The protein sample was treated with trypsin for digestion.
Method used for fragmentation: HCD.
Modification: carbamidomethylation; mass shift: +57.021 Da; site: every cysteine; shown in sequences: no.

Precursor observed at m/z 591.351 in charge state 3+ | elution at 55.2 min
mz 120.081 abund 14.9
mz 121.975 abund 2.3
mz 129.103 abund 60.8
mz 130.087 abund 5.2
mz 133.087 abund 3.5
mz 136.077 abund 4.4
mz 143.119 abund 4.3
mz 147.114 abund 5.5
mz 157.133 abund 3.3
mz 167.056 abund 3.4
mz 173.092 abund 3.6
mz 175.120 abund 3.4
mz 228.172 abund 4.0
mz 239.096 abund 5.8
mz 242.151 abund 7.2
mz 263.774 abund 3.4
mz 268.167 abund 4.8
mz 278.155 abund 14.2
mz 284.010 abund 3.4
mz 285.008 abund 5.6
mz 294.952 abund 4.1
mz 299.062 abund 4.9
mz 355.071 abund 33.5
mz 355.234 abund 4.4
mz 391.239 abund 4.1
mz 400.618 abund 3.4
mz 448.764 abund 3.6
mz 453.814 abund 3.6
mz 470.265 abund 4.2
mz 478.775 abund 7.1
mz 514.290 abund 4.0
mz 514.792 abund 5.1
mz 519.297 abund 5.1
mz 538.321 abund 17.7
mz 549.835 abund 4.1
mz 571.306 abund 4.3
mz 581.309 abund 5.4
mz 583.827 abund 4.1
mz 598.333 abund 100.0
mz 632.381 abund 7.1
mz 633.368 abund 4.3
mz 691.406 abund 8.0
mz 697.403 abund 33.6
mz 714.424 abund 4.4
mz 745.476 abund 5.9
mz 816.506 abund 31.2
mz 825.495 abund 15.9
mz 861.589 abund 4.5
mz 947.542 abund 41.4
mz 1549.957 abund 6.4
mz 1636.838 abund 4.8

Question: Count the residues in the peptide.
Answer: The peptide is 15 residues long.

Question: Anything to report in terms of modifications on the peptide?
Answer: No, there is none to report.

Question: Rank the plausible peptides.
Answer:
* RVQVDVKMAILQIMK, probability 99%

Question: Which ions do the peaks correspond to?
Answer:
598.333 b5
129.103 y1-H2O
947.542 y8
697.403 b6
816.506 y7
538.321 y9^2
825.495 b7
278.155 y2
691.406 b12^2
242.151 int. LQ
478.775 b8^2
632.381 y5
745.476 y6
147.114 y1
581.309 b5-NH3
130.087 y1-NH3
514.792 b9^2+i
519.297 y4
355.234 int. ILQ
470.265 b8-NH3^2
391.239 y3
228.172 int. VK
514.290 b9^2

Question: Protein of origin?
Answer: Transcription intermediary factor 1-beta (TRIM28, Q13263), residues 290 to 304.

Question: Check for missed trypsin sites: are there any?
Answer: 2, on the C-terminal side of R1 and K7.